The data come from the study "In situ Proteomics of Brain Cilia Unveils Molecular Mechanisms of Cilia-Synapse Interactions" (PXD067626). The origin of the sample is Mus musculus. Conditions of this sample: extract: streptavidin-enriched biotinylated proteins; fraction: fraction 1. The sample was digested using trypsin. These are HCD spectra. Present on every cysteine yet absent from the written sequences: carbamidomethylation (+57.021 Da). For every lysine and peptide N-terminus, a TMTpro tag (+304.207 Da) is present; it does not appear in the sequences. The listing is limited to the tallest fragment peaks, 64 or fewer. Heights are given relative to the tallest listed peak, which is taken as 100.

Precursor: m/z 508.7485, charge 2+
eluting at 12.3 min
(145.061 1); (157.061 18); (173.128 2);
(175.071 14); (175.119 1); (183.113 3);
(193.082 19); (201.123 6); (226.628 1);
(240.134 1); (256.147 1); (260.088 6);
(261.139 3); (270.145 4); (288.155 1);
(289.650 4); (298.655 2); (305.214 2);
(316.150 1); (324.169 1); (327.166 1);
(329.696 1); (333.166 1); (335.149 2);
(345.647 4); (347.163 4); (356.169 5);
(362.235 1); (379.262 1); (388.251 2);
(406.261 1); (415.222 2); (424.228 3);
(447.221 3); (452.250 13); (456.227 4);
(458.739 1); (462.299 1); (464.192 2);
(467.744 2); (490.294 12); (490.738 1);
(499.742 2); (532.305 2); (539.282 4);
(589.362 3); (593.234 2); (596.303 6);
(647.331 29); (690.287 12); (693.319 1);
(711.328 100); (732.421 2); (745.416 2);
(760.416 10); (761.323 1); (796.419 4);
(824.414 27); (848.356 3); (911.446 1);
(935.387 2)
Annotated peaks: 193.082 y2 +SS; 452.250 b1 +M[Oxidation]; 539.282 b2 +S; 596.303 b3 +G; 711.328 b4 +D; 824.414 b5 +L; 911.446 b6 +S; 175.071 y2-H2O; 288.155 y3-H2O; 532.305 b3-CH4SO; 647.331 b4-CH4SO; 693.319 b4-H2O; 760.416 b5-CH4SO; 796.419 a5; 499.742 precursor-H2O^2+; 145.061 internal-SG; 173.128 internal-LS-CO; 183.113 internal-LS-H2O; 201.123 internal-LS; 260.088 internal-SGD; 316.150 internal-DLS; 305.214 cleaved tag
Potential peptides: {"M[Oxidation]SGDLSS": "99%"}
Formula: C34[13C]7H70N8[15N]2O17S; Mass error: +0.8 ppm; Backbone bonds with an ion: 6 of 6; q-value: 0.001; Protein match: Keratin, type II cytoskeletal 2 epidermal (KRT2, P35908); Species: Homo sapiens; Neutral mass: 1015.482 Da; Residues whose order the peaks leave open: none